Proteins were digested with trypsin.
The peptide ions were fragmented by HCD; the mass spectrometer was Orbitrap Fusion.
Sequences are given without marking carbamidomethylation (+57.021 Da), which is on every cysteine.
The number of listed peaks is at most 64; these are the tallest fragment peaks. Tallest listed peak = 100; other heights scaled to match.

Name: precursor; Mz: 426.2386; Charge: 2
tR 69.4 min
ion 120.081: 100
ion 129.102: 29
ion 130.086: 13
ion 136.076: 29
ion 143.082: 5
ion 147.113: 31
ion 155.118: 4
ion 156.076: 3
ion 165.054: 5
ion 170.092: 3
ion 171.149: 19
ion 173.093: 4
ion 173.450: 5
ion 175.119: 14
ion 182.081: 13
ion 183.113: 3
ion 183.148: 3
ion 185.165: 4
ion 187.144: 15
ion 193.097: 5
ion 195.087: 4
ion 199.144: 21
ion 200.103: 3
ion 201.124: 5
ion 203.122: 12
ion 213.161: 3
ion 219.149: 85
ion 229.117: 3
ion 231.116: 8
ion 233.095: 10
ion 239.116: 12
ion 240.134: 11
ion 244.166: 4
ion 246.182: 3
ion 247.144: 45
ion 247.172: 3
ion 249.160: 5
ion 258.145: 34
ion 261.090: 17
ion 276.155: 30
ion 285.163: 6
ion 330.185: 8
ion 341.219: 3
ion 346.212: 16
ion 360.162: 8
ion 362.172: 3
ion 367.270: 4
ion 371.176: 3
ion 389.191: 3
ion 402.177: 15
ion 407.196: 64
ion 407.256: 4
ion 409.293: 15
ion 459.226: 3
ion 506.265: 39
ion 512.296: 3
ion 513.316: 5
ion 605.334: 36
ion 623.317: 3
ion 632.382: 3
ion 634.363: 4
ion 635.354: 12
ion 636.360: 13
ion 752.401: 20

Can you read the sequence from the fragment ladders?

The precursor at m/z 426.2386 with charge 2+ has a neutral mass of 850.463 Da.

From a start of water plus a proton (19.018), the y ions read from the C-terminal end:
y1 147.113: +128.095 = K
y2 276.155: +129.042 = E
y3 407.196: +131.041 = M
y4 506.265: +99.069 = V
y5 605.334: +99.069 = V
y6 752.401: +147.067 = F
Last y -> MH+ (whole peptide): 99.07 = V

Beginning at a proton (1.007), read the b ions from the N-terminus:
b2 247.144: +246.137 = a gap (could be F + V, in either order)
b3 346.212: +99.068 = V

VFVVMEK matches; calculated mass 850.462 Da.

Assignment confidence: very strong
Assigned peaks:
F immonium 120.081
y1-H2O 129.102
y1-NH3 130.086
y1 147.113
internal VV-CO 171.149
internal VV 199.144
internal VM-CO 203.122
a2 219.149
internal VM 231.116
internal ME-CO 233.095
b2 247.144
y2-H2O 258.145
internal ME 261.090
y2 276.155
internal VVM 330.185
b3 346.212
internal VME 360.162
y3 407.196
internal VVME 459.226
y4 506.265
y5 605.334
y6 752.401